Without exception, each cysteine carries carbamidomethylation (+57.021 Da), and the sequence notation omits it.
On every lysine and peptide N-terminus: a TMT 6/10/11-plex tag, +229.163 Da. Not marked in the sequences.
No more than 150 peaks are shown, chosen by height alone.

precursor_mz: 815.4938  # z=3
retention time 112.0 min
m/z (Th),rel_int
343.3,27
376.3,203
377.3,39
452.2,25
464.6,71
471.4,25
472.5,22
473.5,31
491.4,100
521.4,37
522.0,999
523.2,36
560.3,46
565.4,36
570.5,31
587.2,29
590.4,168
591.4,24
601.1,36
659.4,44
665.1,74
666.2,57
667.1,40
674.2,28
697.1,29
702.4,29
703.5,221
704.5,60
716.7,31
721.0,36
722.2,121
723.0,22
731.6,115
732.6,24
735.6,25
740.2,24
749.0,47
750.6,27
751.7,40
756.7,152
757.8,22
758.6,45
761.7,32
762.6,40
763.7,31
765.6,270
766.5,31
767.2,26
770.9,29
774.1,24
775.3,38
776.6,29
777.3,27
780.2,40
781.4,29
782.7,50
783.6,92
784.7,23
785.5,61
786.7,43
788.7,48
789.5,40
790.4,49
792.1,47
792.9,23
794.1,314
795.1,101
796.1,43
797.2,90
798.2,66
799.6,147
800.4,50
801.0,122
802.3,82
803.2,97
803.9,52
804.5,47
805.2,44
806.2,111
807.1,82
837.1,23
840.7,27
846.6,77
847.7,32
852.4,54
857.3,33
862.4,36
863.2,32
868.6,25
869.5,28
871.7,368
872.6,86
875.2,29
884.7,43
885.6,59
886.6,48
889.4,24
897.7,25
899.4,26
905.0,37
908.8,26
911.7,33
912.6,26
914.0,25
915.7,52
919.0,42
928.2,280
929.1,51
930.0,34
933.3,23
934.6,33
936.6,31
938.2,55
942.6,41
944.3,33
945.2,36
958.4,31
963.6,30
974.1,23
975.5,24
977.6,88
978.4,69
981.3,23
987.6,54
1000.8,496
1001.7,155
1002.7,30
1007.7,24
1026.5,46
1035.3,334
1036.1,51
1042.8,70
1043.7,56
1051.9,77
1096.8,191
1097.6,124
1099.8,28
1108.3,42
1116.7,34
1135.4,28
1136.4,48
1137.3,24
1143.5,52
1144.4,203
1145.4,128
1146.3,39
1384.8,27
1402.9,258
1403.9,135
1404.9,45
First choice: IQVKDSAQNSVIIVDK 99%
Formula: C100[13C]12H193N24[15N]3O32 | Error: -0.9 ppm | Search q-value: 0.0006 | Protein: Transferrin receptor protein 1 (TFRC, P02786) | Protein positions: 190-205 | Organism: Homo sapiens
Fragment assignments: 376.3: y1 | 491.4: y2 | 590.4: y3 | 703.5: y4 | 915.7: y6 | 1116.7: y8 | 1402.9: y11 | 343.3: b1 | 471.4: b2 | 570.5: b3 | 522.0: b5^2 | 722.2: b9^2 | 765.6: b10^2 | 871.7: b12^2 | 928.2: b13^2 | 977.6: b14^2 | 1035.3: b15^2 | 799.6: y5-NH3 | 756.7: b10-H2O^2 | 806.2: b11-H2O^2 | 377.3: y1 iso1 | 591.4: y3 iso1 | 704.5: y4 iso1 | 1403.9: y11 iso1

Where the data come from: Source organism: Homo sapiens. Digestion: trypsin. Setup: Orbitrap Fusion, CID. Expect fragment mass errors of up to 0.5 m/z.